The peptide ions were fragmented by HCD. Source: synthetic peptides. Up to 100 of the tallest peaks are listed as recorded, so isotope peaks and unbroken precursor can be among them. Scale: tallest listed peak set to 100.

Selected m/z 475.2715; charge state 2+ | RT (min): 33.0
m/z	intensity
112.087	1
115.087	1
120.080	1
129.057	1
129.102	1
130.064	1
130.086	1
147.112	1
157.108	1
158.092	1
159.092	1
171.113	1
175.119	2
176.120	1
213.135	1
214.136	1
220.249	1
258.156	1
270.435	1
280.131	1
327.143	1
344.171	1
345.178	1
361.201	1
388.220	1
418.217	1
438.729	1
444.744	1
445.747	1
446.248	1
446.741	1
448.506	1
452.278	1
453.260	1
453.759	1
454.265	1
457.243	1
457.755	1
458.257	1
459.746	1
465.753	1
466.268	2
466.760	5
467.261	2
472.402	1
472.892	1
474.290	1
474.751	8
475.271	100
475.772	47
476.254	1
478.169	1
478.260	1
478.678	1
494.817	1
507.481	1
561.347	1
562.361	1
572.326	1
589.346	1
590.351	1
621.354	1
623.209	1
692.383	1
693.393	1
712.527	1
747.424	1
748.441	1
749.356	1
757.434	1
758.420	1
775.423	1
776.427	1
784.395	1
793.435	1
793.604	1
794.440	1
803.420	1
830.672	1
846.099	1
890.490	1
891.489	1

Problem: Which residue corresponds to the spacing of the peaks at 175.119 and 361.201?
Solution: Gap: 186.082 | Match: tryptophan (W) | Residue mass: 186.079

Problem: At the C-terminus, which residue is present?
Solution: Arginine, i.e. R.

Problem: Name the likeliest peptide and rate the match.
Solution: {"RTAFLWR": 0.95}

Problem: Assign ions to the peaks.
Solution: 175.119 [y1] | 361.201 [y2] | 621.354 [y4] | 692.383 [y5] | 793.435 [y6] | 258.156 [b2] | 589.346 [b5] | 775.423 [b6] | 388.220 [b6(2+)] | 157.108 [y1-H2O] | 158.092 [y1-NH3] | 344.171 [y2-NH3] | 561.347 [a5] | 747.424 [a6] | 466.268 [precursor-H2O(2+)] | 466.760 [precursor-NH3(2+)] | 475.271 [precursor(2+)] | 112.087 [R-NH3 immonium] | 120.080 [F immonium] | 159.092 [W immonium] | 176.120 [y1 13C] | 345.178 [y2-NH3 13C] | 467.261 [precursor-NH3(2+) 13C] | 475.772 [precursor(2+) 13C] | 590.351 [b5 13C] | 693.393 [y5 13C] | 776.427 [b6 13C] | 794.440 [y6 13C]

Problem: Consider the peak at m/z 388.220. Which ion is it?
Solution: The peak at m/z 388.220 is the ion b6(2+), which here means the first 6 residues (RTAFLW), charge 2+.